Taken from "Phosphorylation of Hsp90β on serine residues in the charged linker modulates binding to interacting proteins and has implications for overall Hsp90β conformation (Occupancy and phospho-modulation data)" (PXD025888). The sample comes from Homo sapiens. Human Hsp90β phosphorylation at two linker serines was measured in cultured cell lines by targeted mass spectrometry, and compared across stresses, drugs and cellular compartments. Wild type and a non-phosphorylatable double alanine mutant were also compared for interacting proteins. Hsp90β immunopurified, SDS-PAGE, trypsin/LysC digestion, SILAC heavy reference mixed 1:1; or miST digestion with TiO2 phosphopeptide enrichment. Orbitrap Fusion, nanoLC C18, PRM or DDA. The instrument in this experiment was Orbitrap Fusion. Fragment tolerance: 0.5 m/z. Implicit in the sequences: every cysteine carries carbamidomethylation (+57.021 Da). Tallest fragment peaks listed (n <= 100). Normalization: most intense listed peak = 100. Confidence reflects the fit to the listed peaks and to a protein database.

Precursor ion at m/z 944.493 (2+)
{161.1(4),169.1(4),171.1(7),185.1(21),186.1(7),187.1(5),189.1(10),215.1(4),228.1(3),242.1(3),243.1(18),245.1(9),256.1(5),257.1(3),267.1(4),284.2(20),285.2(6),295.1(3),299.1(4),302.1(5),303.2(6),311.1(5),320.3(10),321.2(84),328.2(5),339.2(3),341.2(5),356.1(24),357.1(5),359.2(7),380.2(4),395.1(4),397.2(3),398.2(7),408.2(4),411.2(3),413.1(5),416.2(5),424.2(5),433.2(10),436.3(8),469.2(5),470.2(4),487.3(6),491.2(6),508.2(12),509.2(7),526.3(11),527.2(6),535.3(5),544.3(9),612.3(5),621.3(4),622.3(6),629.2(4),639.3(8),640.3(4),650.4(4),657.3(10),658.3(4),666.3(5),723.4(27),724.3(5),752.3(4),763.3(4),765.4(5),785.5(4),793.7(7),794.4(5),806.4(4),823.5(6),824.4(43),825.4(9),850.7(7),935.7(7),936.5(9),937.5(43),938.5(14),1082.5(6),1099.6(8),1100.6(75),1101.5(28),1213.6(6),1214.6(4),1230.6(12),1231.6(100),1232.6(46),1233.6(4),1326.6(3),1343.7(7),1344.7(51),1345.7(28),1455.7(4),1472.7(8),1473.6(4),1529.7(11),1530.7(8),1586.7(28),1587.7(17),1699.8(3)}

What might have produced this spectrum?
STIGGQIMYLTGMVDK[Label:13C(6)15N(2)]R[Label:13C(6)15N(4)]
Reliability: almost certain, 99%

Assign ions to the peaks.
161.1 -> a2 | 171.1 -> b2-H2O | 185.1 -> y1 | 189.1 -> b2 | 284.2 -> b3-H2O | 302.1 -> b3 | 303.2 -> y2-H2O | 321.2 -> y2 | 341.2 -> b4-H2O | 359.2 -> b4 | 398.2 -> b5-H2O | 416.2 -> b5 | 436.3 -> y3 | 469.2 -> y8^2+ | 526.3 -> b6-H2O | 535.3 -> y4 | 544.3 -> b6 | 639.3 -> b7-H2O | 657.3 -> b7 | 658.3 -> b7 iso1 | 666.3 -> y5 | 723.4 -> y6 | 724.3 -> y6 iso1 | 765.4 -> y13^2+ | 806.4 -> y7-H2O | 824.4 -> y7 | 825.4 -> y7 iso1 | 937.5 -> y8 | 938.5 -> y8 iso1 | 1082.5 -> y9-H2O | 1100.6 -> y9 | 1101.5 -> y9 iso1 | 1213.6 -> y10-H2O | 1231.6 -> y10 | 1232.6 -> y10 iso1 | 1344.7 -> y11 | 1345.7 -> y11 iso1 | 1455.7 -> y12-NH3 | 1472.7 -> y12 | 1473.6 -> y12 iso1 | 1529.7 -> y13 | 1530.7 -> y13 iso1 | 1586.7 -> y14 | 1587.7 -> y14 iso1